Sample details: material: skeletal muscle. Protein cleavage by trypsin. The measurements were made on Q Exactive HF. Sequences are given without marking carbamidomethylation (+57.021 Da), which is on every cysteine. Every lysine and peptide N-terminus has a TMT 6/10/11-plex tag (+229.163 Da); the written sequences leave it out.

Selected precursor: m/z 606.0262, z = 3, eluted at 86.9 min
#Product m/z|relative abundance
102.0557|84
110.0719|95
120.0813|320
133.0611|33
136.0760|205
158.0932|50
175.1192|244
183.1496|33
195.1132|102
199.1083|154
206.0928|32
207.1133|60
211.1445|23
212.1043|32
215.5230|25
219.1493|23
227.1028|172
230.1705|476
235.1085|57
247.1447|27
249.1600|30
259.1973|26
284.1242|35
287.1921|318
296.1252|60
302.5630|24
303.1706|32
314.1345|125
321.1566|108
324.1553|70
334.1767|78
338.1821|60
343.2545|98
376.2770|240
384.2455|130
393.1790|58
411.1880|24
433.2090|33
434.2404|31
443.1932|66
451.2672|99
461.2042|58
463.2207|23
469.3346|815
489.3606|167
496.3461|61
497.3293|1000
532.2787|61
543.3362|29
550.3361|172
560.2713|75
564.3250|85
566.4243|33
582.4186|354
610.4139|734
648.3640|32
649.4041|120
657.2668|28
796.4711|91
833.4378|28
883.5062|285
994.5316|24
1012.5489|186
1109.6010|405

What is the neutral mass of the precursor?
It comes to 1815.057 Da, via (m/z − 1.00728) × 3.

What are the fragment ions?
102.06 -> immonium E, 120.08 -> immonium F, 136.08 -> immonium Y, 158.09 -> y1-NH3+, 175.12 -> y1+, 183.15 -> int PI-CO, 195.11 -> int PP, 199.11 -> int PE-CO, 207.11 -> int SF-CO, 211.14 -> int PI, 219.15 -> int FV-CO, 227.10 -> int PE, 230.17 -> intact tag, 235.11 -> int SF, 247.14 -> int FV, 259.20 -> a1+, 287.19 -> b1+, 296.13 -> int PES-H2O, 314.13 -> int PES, 321.16 -> y2-NH3+, 324.16 -> int PPE, 334.18 -> int SFV, 338.18 -> y2+, 384.25 -> b2+, 411.19 -> int PPES, 434.24 -> y3-NH3+, 451.27 -> y3+, 461.20 -> int PESF, 463.22 -> int ESFV, 469.33 -> a3+, 497.33 -> b3+, 550.34 -> y4+, 560.27 -> int PESFV, 582.42 -> a4+, 610.41 -> b4+, 649.40 -> y5+, 796.47 -> y6+, 883.51 -> y7+, 994.53 -> y8-H2O+, 1012.55 -> y8+, 1109.60 -> y9+

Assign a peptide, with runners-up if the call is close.
GPILPPESFVVLYR (almost certain, 99%)

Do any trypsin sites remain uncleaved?
Missed cleavages: none.

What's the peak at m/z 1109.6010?
The ion at m/z 1109.6010 is y9+, corresponding to the last 9 residues (PESFVVLYR), charge 1+.

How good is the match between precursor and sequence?
Against the calculated m/z of 606.0239, the error is +3.9 ppm.

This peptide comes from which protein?
Procollagen C-endopeptidase enhancer 1 (Pcolce, Q61398), residues 432 to 445.